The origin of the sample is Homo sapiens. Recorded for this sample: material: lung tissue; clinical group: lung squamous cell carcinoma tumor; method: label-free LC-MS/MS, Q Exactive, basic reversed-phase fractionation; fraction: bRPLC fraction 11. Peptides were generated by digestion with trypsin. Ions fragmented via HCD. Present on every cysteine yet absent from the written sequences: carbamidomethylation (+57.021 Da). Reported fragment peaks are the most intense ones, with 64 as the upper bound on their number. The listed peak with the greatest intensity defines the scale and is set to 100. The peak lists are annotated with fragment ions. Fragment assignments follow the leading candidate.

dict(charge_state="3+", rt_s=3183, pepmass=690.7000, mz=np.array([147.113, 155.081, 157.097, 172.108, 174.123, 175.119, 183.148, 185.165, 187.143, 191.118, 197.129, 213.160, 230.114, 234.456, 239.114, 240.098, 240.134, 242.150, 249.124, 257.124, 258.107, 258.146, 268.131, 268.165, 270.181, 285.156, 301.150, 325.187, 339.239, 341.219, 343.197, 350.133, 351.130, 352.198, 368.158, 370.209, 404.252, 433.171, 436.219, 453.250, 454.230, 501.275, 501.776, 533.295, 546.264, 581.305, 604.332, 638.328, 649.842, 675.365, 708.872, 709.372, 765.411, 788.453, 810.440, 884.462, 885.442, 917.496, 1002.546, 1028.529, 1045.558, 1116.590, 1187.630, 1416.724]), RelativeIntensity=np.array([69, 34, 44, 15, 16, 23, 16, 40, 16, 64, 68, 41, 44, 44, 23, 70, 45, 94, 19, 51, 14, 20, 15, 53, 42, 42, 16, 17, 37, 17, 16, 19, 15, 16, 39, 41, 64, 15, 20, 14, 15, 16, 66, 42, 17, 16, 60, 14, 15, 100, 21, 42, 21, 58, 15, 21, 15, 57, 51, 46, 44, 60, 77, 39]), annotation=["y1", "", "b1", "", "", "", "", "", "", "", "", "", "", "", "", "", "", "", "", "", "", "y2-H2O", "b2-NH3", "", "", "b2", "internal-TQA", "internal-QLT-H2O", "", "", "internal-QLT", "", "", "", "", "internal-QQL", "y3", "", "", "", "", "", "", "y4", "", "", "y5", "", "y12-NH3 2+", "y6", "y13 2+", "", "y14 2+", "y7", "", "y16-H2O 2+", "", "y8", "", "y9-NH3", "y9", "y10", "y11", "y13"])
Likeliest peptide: (+43.01)-LQQQLTQAAQELAAEKEK, probability 0.99
Bonds covered: 14 of 17
Source protein: Early endosome antigen 1 (EEA1, Q15075)
Protein's organism: Homo sapiens
Measured neutral mass: 2069.078 Da
Stretches of unproven order: T6-Q7, K16-E17